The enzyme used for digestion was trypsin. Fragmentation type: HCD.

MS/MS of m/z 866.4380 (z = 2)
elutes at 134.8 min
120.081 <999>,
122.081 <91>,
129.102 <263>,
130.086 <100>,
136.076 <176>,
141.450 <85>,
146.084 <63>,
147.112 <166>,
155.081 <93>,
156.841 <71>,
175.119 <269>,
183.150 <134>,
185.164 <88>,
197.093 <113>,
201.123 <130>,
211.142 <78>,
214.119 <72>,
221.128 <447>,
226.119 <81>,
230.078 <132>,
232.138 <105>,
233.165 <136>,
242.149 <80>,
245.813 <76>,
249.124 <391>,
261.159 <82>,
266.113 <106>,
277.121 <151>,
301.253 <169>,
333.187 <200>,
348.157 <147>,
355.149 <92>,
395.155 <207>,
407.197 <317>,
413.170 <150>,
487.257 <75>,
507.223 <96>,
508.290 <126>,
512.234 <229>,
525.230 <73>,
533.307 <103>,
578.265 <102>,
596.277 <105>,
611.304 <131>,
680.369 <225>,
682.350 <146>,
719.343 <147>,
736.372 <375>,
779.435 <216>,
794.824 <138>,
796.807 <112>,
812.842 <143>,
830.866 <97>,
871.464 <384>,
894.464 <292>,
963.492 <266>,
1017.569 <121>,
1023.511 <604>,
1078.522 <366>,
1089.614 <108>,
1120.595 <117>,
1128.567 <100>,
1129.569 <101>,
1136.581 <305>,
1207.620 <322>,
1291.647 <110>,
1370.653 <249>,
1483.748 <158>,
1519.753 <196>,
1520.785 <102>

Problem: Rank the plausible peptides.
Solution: TFLM(diox)AIEDVFSITGR
Chance of being right: 90%

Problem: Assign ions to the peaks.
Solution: 120.081 -> Imm-F | 175.119 -> y1 | 201.123 -> internal-SI | 221.128 -> a2 | 232.138 -> y2 | 233.165 -> internal-FL-CO | 249.124 -> b2 | 261.159 -> internal-FL | 277.121 -> internal-LM(diox) | 333.187 -> y3 | 348.157 -> internal-LM(diox)A | 507.223 -> b4-H2O | 525.230 -> b4 | 533.307 -> y5 | 578.265 -> b5-H2O | 596.277 -> b5 | 680.369 -> y6 | 779.435 -> y7 | 894.464 -> y8 | 1023.511 -> y9 | 1136.581 -> y10 | 1207.620 -> y11 | 1370.653 -> y12 | 1483.748 -> y13

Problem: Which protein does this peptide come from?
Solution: Elongation factor Tu (tufA, G9FI86, Phaeocystis antarctica), residues 220 to 234 (not unique: other genes encoding it, 1).

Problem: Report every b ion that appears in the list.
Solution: b2, b4 and b5.